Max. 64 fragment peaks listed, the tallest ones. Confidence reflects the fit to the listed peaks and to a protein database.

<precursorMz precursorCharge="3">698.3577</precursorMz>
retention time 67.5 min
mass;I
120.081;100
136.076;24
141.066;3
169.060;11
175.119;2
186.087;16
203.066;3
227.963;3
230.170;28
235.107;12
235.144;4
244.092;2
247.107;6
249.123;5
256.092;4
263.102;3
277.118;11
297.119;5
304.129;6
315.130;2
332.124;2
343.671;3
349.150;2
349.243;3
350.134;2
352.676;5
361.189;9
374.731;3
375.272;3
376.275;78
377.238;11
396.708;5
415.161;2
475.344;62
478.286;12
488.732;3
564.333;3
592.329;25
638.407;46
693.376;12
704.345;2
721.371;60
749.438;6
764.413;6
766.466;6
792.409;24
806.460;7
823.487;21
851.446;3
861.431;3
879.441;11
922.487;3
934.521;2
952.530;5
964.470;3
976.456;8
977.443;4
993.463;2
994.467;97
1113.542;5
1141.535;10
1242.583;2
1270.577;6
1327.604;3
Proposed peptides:
#1 [TMT6plex]-FTNEASDFEGQYVK[TMT6plex] (0.99)
PTMs: a TMT 6/10/11-plex tag on the N-terminus and a TMT 6/10/11-plex tag on K14
Formula: C89[13C]8H143N19[15N]2O30
Calculated monoisotopic mass: 2092.0519 Da
Measured neutral mass: 2092.051 Da
Residues the ladder does not order: none
Ions assigned:
* 376.28 = y1
* 475.34 = y2
* 638.41 = y3
* 766.47 = y4
* 823.49 = y5
* 952.53 = y6
* 377.24 = b1
* 478.29 = b2
* 592.33 = b3
* 721.37 = b4
* 792.41 = b5
* 879.44 = b6
* 994.47 = b7
* 1141.54 = b8
* 1270.58 = b9
* 1327.60 = b10
* 749.44 = y4-NH3
* 806.46 = y5-NH3
* 934.52 = y6-H2O
* 704.35 = b4-NH3
* 861.43 = b6-H2O
* 976.46 = b7-H2O
* 977.44 = b7-NH3
* 349.24 = a1
* 564.33 = a3
* 693.38 = a4
* 764.41 = a5
* 851.45 = a6
* 1113.54 = a8
* 1242.58 = a9
* 186.09 = int(GQ)
* 203.07 = int(SD)
* 235.11 = int(DF-CO)
* 244.09 = int(NE)
* 249.12 = int(FE-CO)
* 263.10 = int(DF)
* 277.12 = int(FE)
* 297.12 = int(NEA-H2O)
* 315.13 = int(NEA)
* 332.12 = int(SDF-H2O)
* 349.15 = int(GQY)
* 350.13 = int(SDF)
* 120.08 = imm F
* 136.08 = imm Y
* 230.17 = cleaved tag

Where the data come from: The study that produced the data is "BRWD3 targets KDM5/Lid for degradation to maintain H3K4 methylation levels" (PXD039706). The sample derives from Drosophila melanogaster. The study asks how the Cul4-DDB1 substrate receptor BRWD3 controls H3K4 methylation in Drosophila. Anti-HA immunoprecipitates from embryos expressing BRWD3-HA and from Oregon-R control embryos (three biological replicates each) were TMT-labelled, pooled and analysed together to find BRWD3 interactors. Experimental condition: material: embryos; time: 18-24 h after egg laying; extract: anti-HA immunoprecipitation; mixed conditions: BRWD3-HA IP and Oregon-R control IP, 3 replicates each. Proteolytic enzyme: trypsin. How were the spectra acquired? On Orbitrap Fusion, using HCD.